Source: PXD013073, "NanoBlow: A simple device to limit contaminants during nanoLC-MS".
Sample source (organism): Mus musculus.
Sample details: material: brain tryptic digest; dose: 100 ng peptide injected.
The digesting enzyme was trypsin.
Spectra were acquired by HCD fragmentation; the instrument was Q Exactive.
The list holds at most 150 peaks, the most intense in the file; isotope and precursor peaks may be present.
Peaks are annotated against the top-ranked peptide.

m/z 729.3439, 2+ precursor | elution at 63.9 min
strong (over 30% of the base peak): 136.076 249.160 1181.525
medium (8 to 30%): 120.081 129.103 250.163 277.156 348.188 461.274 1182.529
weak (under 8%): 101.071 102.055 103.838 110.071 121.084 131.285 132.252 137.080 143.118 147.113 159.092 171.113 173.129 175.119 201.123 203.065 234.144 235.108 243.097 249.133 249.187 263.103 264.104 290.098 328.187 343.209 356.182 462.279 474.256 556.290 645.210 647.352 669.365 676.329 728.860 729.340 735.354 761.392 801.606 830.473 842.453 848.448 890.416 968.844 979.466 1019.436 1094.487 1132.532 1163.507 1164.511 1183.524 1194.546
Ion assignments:
ion	m/z
y_1-H2O	129.103
immonium Y	136.076
immonium Y isotope	137.080
y_1	147.113
immonium W	159.092
internal-IS-CO	173.129
internal-IS	201.123
internal-SD	203.065
y_2	234.144
a_2	249.160
a_2 isotope	250.163
b_2	277.156
internal-SDS	290.098
y_3	348.188
y_4	461.274
y_4 isotope	462.279
y_5	647.352
prec^2	729.340
y_6	761.392
y_8	979.466
y_9	1094.487
y_10-H2O	1163.507
y_10-H2O isotope	1164.511
y_10	1181.525
y_10 isotope	1182.529
y_10 2nd isotope	1183.524
Best hit: YISDSMNWLNSK (very strong)
Modifications: none
Formula: C64H96N16O21S
Calculated monoisotopic mass: 1456.6657 Da
Mass error: +5.2 ppm
Bond coverage: 9 of 11
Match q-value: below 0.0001
Protein's organism: Mus musculus
Measured neutral mass: 1456.673 Da
Order not fixed by the main ion series: Y1-I2, S5-M6